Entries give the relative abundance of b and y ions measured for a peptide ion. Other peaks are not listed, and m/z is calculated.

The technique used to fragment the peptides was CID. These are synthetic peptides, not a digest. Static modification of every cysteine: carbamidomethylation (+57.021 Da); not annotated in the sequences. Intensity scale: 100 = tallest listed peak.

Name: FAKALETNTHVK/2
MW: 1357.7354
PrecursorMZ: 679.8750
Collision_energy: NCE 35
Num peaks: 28
219.113 2 b2
246.181 7 y2
347.208 9 b3
381.213 2 b7++
383.240 8 y3
418.245 40 b4
438.235 3 b8++
471.256 4 y8++
484.288 12 y4
506.775 6 y9++
531.329 29 b5
557.288 38 b10++
570.822 86 y10++
598.331 21 y5
606.341 76 y11++
606.822 76 b11++
660.372 23 b6
699.378 43 y6
761.419 11 b7
828.421 73 y7
875.462 5 b8
941.505 100 y8
976.510 7 b9
1012.542 99 y9
1113.569 12 b10
1140.637 6 y10
1211.674 6 y11
1212.637 17 b11

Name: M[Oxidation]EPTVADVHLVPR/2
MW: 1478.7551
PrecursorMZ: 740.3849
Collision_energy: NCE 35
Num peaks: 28
272.172 18 y2
277.085 4 b2
371.240 13 y3
374.138 1 b3
418.243 1 y7++
475.186 1 b4
484.324 14 y4
503.296 2 y9++
553.819 1 y10++
555.268 1 b10++
574.254 6 b5
602.346 100 y11++
621.383 22 y5
645.291 5 b6
653.329 1 b12++
720.452 15 y6
760.318 4 b7
835.478 18 y7
859.387 5 b8
906.516 40 y8
996.445 7 b9
1005.584 8 y9
1106.632 3 y10
1109.530 16 b10
1203.684 30 y11
1208.598 30 b11
1305.651 1 b12
1332.727 1 y12

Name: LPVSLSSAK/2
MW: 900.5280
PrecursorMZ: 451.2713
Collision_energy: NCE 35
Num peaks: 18
147.113 4 y1
211.144 10 b2
218.150 8 y2
253.153 1 y5++
305.182 3 y3
310.213 6 b3
346.203 5 y7++
392.214 8 y4
394.729 100 y8++
397.245 5 b4
505.298 8 y5
510.329 3 b5
592.330 34 y6
597.361 2 b6
684.393 1 b7
691.398 38 y7
755.430 3 b8
788.451 15 y8

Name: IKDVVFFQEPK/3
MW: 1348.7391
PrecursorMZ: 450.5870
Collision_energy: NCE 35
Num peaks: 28
147.113 1 y1
187.108 1 y3++
228.644 1 b4++
244.166 5 y2
251.137 2 y4++
278.179 19 b5++
324.671 22 y5++
351.713 11 b6++
357.213 1 b3
373.208 5 y3
398.205 100 y6++
425.247 16 b7++
456.282 5 b4
489.276 4 b8++
497.274 1 y8++
501.267 28 y4
553.798 3 b9++
554.787 4 y9++
555.350 41 b5
618.835 4 y10++
648.335 40 y5
702.419 13 b6
795.404 32 y6
849.487 1 b7
894.472 1 y7
977.545 1 b8
993.540 1 y8
1106.588 1 b9

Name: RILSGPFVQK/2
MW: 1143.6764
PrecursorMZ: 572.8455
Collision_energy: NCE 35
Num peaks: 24
270.192 2 b2
275.171 13 y2
312.695 5 b6++
338.195 1 y6++
374.240 10 y3
381.711 1 y7++
383.277 9 b3
386.229 9 b7++
435.763 11 b8++
438.253 1 y8++
470.309 6 b4
494.795 1 y9++
499.793 4 b9++
521.308 2 y4
527.330 19 b5
618.361 3 y5
624.383 2 b6
675.382 5 y6
762.414 7 y7
771.451 71 b7
870.520 100 b8
875.499 4 y8
988.583 7 y9
998.578 54 b9

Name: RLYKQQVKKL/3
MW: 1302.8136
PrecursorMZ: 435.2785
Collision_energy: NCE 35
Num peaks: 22
132.102 7 y1
244.184 1 y4++
260.197 17 y2
270.192 5 b2
308.213 1 y5++
345.208 10 b5++
372.242 10 y6++
388.292 8 y3
409.238 5 b6++
433.256 1 b3
458.772 7 b7++
487.360 12 y4
522.819 90 b8++
561.351 45 b4
574.364 4 y9++
586.867 100 b9++
615.419 11 y5
689.409 6 b5
743.477 2 y6
817.468 3 b6
916.536 5 b7
1044.631 1 b8

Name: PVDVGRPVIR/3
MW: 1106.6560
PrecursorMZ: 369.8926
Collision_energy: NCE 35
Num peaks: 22
175.119 1 y1
197.128 5 b2
242.666 1 y4++
288.203 1 y2
312.155 6 b3
312.677 6 b6++
320.716 1 y5++
349.227 3 y6++
361.203 1 b7++
387.271 1 y3
398.761 14 y7++
411.224 1 b4
456.275 100 y8++
467.279 1 b9++
484.324 3 y4
505.809 25 y9++
624.346 1 b6
640.425 1 y5
697.447 1 y6
721.399 1 b7
820.468 1 b8
911.542 1 y8

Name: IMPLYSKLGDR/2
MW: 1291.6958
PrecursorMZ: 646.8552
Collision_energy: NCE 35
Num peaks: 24
245.132 2 b2
290.146 1 y2
338.193 1 y6++
342.185 1 b3
347.167 1 y3
417.233 1 b7++
419.725 1 y7++
455.269 1 b4
460.251 3 y4
476.267 1 y8++
502.286 1 b9++
524.793 100 y9++
588.346 3 y5
590.313 9 y10++
675.378 4 y6
705.364 1 b6
833.459 1 b7
838.442 7 y7
946.543 1 b8
951.526 1 y8
1003.565 1 b9
1048.579 15 y9
1118.591 2 b10
1179.619 1 y10